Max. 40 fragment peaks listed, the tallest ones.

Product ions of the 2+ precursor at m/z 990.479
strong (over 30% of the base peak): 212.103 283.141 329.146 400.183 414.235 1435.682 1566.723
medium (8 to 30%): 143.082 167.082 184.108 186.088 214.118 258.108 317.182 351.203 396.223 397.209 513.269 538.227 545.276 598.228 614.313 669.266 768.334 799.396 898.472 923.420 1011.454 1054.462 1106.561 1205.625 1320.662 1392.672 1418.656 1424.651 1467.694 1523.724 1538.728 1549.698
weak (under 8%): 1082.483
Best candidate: [+43.0058]-VADALTNAVAHVDDMPNAL (prob. 99%)
PTMs: carbamylation on the N-terminus; Calculated mass: 1978.9418 Da; Bond coverage: 15 of 18; Species: Homo sapiens; Observed mass: 1978.943 Da; Stretches of unproven order: N7-A8, N17-L19
Identified fragments:
ion	m/z
y3 +NAL	317.182
y4 +P	414.235
y5 +M	545.276
y9	1011.454
y10 +A	1082.483
y14	1467.694
b1 +[+43.0058]-V	143.082
b2 +A	214.118
b3 +D	329.146
b4 +A	400.183
b5 +L	513.269
b6 +T	614.313
b8 +NA	799.396
b9 +V	898.472
b11 +AH	1106.561
b12 +V	1205.625
b13 +D	1320.662
b14 +D	1435.682
b15 +M	1566.723
y4-H2O	396.223
y4-NH3	397.209
b14-NH3	1418.656
b15-NH3	1549.698
a15	1538.728
internal PN-CO	184.108
internal NA	186.088
internal PN	212.103
internal ADA	258.108
internal PNA	283.141

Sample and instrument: Species of origin: Homo sapiens. Conditions of this sample: material: lung tissue; clinical group: adjacent non-malignant lung tissue; method: nanoLC-MS/MS, Q Exactive Plus, data-dependent, label-free. Fragmentation: HCD.